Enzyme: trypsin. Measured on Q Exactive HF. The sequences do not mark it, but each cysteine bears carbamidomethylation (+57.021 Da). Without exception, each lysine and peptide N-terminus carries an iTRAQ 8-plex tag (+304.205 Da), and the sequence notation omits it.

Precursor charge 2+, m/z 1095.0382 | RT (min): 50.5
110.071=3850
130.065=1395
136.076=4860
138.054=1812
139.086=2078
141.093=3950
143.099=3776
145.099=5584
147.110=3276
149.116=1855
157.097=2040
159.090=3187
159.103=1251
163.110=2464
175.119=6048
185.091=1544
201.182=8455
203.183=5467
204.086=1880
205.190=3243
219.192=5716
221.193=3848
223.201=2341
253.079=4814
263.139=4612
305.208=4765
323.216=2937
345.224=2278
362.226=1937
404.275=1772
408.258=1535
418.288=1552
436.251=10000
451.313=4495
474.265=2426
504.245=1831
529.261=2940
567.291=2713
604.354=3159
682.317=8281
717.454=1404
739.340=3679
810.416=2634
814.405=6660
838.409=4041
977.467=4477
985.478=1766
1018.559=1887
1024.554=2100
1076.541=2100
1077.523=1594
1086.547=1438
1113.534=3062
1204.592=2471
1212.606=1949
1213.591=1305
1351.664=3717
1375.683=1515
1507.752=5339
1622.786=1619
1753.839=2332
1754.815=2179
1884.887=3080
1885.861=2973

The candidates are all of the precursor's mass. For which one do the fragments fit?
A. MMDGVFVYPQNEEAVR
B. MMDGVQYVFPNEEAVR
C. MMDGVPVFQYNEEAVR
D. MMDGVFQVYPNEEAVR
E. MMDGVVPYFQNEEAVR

D, peptide MMDGVFQVYPNEEAVR. In terms of matched b and y ions, the counts are 14 for A, 14 for B, 12 for C, 18 for D and 12 for E.

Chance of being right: 99%
Fragment ions:
  136.08 Y immonium
  175.12 y1
  345.22 y3
  408.26 a1
  436.25 b1
  474.27 y4
  567.29 b2
  682.32 b3
  739.34 b4
  810.42 a5
  814.41 y7
  838.41 b5
  977.47 y8
  985.48 b6
  1076.54 y9
  1113.53 b7
  1204.59 y10
  1212.61 b8
  1351.66 y11
  1507.75 y13
  1622.79 y14